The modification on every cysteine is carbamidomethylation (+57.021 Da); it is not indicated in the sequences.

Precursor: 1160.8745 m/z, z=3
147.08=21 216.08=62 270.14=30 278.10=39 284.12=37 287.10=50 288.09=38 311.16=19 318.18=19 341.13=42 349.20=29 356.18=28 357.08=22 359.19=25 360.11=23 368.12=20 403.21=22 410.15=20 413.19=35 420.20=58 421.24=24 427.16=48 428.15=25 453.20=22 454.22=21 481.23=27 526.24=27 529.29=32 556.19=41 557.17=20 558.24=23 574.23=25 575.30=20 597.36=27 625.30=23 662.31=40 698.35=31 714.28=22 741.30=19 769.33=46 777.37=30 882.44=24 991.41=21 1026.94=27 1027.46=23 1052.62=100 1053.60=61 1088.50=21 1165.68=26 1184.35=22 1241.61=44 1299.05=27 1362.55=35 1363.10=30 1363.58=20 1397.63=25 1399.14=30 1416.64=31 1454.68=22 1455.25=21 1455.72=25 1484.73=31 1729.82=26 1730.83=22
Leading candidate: SQASAELAGAGLEEDFRQLEANSDVDDELAAMK - probable, 90%
Monoisotopic mass: 3479.5998 Da
Precursor mass error: +0.5 ppm
Bonds covered: 14 of 32
Source protein: Phage shock protein A, PspA (Tery_4082, Q10XD3)
Position in protein: 182-214
Organism: Trichodesmium erythraeum
Stretches of unproven order: S1-Q2, S4-E6, G9-D15, F16-N22, S23-D24, V25-D26, E28-L29
What each peak is:
147.08=21 [y_1] 216.08=62 [b_2] 270.14=30 [b_3-NH3] 278.10=39 [y_2] 284.12=37 [none] 287.10=50 [b_3] 288.09=38 [none] 311.16=19 [none] 318.18=19 [none] 341.13=42 [none] 349.20=29 [y_3] 356.18=28 [b_4-H2O] 357.08=22 [none] 359.19=25 [none] 360.11=23 [none] 368.12=20 [none] 403.21=22 [y_4-NH3] 410.15=20 [none] 413.19=35 [none] 420.20=58 [y_4] 421.24=24 [none] 427.16=48 [b_5-H2O] 428.15=25 [none] 453.20=22 [none] 454.22=21 [none] 481.23=27 [none] 526.24=27 [none] 529.29=32 [none] 556.19=41 [b_6-H2O] 557.17=20 [none] 558.24=23 [none] 574.23=25 [b_6] 575.30=20 [none] 597.36=27 [y_11++] 625.30=23 [none] 662.31=40 [y_6] 698.35=31 [none] 714.28=22 [none] 741.30=19 [b_8-NH3] 769.33=46 [none] 777.37=30 [y_7] 882.44=24 [none] 991.41=21 [y_9] 1026.94=27 [y_18++] 1027.46=23 [none] 1052.62=100 [none] 1053.60=61 [none] 1088.50=21 [y_10-H2O] 1165.68=26 [none] 1184.35=22 [none] 1241.61=44 [none] 1299.05=27 [none] 1362.55=35 [y_25++] 1363.10=30 [none] 1363.58=20 [none] 1397.63=25 [y_26++] 1399.14=30 [none] 1416.64=31 [none] 1454.68=22 [y_27++] 1455.25=21 [none] 1455.72=25 [none] 1484.73=31 [none] 1729.82=26 [none] 1730.83=22 [none]

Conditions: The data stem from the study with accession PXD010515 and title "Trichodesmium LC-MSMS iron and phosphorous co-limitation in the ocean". The sample originates from Trichodesmium erythraeum IMS101. The sample: strain: IMS101. Peptides were generated by digestion with trypsin. Note that the instrument was Orbitrap Fusion. Fragments were measured at unit resolution, so match them within 0.5 m/z.